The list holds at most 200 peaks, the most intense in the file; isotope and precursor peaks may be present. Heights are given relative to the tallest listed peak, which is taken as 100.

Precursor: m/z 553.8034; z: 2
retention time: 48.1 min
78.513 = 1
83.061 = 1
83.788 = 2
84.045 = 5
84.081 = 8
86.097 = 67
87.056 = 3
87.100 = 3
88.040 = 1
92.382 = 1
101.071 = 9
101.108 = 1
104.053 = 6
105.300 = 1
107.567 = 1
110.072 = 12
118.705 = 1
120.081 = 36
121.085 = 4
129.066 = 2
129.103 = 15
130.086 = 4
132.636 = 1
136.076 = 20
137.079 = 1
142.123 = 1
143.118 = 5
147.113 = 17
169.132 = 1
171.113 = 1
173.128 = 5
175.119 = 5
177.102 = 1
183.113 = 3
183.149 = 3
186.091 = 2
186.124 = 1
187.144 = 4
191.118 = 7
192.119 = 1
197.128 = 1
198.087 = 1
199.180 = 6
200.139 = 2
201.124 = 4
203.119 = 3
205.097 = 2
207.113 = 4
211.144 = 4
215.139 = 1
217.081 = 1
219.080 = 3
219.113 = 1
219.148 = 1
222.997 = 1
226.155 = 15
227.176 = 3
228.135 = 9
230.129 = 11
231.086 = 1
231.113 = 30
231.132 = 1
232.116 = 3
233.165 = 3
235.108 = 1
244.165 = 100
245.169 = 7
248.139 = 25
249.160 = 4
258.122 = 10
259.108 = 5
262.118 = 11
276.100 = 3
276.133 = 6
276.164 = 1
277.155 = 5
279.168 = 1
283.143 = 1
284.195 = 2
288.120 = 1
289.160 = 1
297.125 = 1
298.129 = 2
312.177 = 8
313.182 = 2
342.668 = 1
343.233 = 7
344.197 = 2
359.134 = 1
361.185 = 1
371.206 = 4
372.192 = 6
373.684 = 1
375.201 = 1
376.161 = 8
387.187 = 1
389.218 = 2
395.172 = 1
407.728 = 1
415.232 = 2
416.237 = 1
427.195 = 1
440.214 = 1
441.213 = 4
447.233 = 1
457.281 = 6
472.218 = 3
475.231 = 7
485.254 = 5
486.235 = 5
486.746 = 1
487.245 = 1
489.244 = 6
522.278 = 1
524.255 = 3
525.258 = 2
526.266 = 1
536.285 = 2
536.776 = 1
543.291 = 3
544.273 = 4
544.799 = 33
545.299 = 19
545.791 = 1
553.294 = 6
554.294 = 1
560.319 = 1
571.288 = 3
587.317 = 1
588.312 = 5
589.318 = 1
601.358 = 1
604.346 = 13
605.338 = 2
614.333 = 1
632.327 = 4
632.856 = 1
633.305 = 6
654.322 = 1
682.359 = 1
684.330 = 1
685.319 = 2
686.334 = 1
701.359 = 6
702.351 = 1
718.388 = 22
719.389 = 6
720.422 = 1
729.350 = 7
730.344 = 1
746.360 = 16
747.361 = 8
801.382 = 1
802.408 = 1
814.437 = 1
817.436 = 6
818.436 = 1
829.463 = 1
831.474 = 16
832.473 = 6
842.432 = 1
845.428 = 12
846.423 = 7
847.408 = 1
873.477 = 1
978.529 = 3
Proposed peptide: QFLNFNVPK
ID confidence: 0.99
Monoisotopic mass: 1105.5920 Da
Mass error: +0.2 ppm
Bonds covered: 8 of 8
Protein's organism: Psylliodes chrysocephalus
Neutral mass: 1105.592 Da
Order taken from the database: none
Matched peaks:
* 84.045 = Imm-Q-NH3
* 84.081 = Imm-K-NH3
* 86.097 = Imm-L/I
* 87.056 = Imm-N
* 87.100 = Imm-L/I M+1
* 101.071 = a1
* 101.108 = Imm-K
* 120.081 = Imm-F
* 121.085 = Imm-F M+1
* 129.103 = y1-H2O
* 130.086 = y1-NH3
* 147.113 = y1
* 169.132 = VP-CO internal
* 197.128 = VP internal
* 200.139 = LN-CO internal
* 226.155 = y2-H2O
* 228.135 = LN internal
* 244.165 = y2
* 245.169 = y2 M+1
* 248.139 = a2
* 258.122 = b2-H2O
* 259.108 = b2-NH3
* 262.118 = NF internal
* 276.133 = b2
* 343.233 = y3
* 361.185 = FNV internal
* 371.206 = b3-H2O
* 372.192 = b3-NH3
* 375.201 = FLN internal
* 376.161 = NFN internal
* 389.218 = b3
* 407.728 = y7-NH3²⁺
* 457.281 = y4
* 475.231 = NFNV internal
* 485.254 = b4-H2O
* 486.235 = b4-NH3
* 489.244 = LNFN internal
* 544.799 = prec-H2O²⁺
* 545.299 = prec-H2O²⁺ M+1
* 587.317 = y5-NH3
* 604.346 = y5
* 632.327 = b5-H2O
* 633.305 = b5-NH3
* 701.359 = y6-NH3
* 718.388 = y6
* 719.389 = y6 M+1
* 746.360 = b6-H2O
* 747.361 = b6-H2O M+1
* 814.437 = y7-NH3
* 831.474 = y7
* 832.473 = y7 M+1
* 845.428 = b7-H2O
* 978.529 = y8

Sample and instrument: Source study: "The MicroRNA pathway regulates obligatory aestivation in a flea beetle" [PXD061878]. Organism: Psylliodes chrysocephalus. Recorded for this sample: material: whole body, adult females (pool of 4). Digestion enzyme: trypsin. The spectra come from Q Exactive, and fragmentation was by HCD.